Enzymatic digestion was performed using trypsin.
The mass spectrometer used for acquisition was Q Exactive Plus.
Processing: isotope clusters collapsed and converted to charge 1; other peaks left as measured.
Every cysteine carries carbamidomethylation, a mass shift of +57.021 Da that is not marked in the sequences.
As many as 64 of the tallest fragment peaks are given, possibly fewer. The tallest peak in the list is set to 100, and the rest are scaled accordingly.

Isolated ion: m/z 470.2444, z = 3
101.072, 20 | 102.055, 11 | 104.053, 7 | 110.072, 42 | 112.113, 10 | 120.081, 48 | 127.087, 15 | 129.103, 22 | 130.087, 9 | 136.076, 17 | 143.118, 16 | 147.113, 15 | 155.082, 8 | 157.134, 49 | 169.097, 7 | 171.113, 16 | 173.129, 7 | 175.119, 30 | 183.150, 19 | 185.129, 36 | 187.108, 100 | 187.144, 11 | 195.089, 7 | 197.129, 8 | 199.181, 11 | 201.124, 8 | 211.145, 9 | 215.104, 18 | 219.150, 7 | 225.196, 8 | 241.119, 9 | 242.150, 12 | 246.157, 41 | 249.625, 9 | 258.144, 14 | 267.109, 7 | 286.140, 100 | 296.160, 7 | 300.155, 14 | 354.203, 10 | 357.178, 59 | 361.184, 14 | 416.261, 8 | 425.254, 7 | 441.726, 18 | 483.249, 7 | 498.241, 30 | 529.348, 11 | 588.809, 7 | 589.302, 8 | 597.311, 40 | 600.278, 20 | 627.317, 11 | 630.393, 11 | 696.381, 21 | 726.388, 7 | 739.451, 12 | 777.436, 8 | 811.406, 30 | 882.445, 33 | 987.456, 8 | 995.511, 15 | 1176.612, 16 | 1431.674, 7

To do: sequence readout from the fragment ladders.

Precursor record: m/z 470.2444 | charge 3+ | neutral mass 1407.711 Da.

y fragments, read from the C-terminus, starting with one water and one proton (19.018):
y1 175.119: +156.101 = R
y2 246.157: +71.038 = A
y3 361.184: +115.027 = D
y4 498.241: +137.057 = H
y5 597.311: +99.070 = V
y6 696.381: +99.070 = V
y7 811.406: +115.025 = D
y8 882.445: +71.039 = A
From the last y ion up to MH+: 526.27 = an unresolved gap

These steps get as far as (526.27 Da)ADVVHDAR, leaving the gaps open.

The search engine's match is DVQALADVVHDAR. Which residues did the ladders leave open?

526.27 = DVQAL (calculated 526.275)
Whole peptide: calculated 1407.711 Da, measured 1407.711.

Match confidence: very strong, 99%
Matched peaks: 101.072: Q immonium, 110.072: H immonium, 175.119: y1+, 187.108: a2+, 215.104: b2+, 246.157: y2+, 249.625: y4++, 286.140: int. ADV, 300.155: int. LAD, 361.184: y3+, 441.726: y8++, 498.241: y4+, 588.809: y11-H2O++, 589.302: y11-NH3++, 597.311: y5+, 696.381: y6+, 811.406: y7+, 882.445: y8+, 1176.612: y11-H2O+